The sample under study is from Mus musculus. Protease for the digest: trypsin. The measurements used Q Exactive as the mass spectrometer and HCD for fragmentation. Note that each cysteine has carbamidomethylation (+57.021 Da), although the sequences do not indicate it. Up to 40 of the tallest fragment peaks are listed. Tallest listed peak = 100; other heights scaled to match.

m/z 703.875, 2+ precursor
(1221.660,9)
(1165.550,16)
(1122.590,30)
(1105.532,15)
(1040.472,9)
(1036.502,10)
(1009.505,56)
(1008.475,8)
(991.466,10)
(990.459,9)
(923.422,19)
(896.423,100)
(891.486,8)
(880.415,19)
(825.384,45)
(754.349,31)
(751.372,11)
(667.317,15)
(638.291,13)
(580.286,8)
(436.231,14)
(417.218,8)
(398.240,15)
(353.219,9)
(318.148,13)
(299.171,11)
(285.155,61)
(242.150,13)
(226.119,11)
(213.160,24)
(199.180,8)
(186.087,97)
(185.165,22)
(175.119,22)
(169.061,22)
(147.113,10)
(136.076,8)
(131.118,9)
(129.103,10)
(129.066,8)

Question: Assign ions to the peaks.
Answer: {"y1": 175.119, "y4": 417.218, "y5": 580.286, "y6": 667.317, "y7": 754.349, "y8": 825.384, "y9": 896.423, "y10": 1009.505, "y11": 1122.590, "y12": 1221.660, "b2": 186.087, "b3": 285.155, "b4": 398.240, "b2-NH3": 169.061, "int(VL-CO)": 185.165, "int(VL)": 213.160, "imm Y": 136.076}

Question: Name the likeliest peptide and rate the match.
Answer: GQVLIAASSYGQGR
Est. probability: 0.99

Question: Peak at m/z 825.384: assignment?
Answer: That peak, m/z 825.384, is y8: the last 8 residues (ASSYGQGR), charge 1+.

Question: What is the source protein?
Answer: TRPM8 channel-associated factor 3 (Tcaf3, Q6QR59), residues 46 to 59.